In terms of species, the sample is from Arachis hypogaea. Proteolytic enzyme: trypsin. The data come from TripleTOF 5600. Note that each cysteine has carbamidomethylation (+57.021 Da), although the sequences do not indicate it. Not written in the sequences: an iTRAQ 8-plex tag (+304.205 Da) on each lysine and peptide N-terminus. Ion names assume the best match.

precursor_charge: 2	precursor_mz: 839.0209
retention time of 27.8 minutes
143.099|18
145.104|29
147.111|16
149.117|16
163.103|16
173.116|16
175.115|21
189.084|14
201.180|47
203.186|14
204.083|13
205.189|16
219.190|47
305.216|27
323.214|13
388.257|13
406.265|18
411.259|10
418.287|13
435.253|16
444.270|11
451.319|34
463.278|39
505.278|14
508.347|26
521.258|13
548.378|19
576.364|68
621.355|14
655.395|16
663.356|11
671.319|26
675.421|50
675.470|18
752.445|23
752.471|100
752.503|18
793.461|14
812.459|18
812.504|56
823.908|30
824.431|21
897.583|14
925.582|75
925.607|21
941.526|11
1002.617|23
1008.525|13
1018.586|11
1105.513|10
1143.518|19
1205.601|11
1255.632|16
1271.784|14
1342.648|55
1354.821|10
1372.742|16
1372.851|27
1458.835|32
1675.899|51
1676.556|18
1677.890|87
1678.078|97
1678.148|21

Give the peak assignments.
  451.319 y1 +K
  508.347 y2 +G
  752.471 y4 +PF
  1002.617 y6 +HL
  1271.784 y9 +GIV
  406.265 b1 +T
  463.278 b2 +G
  576.364 b3 +I
  675.421 b4 +V
  812.504 b5 +H
  925.582 b6 +L
  548.378 a3
  897.583 a6
  305.216 intact tag

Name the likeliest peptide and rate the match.
#1 TGIVHLPFGK: very high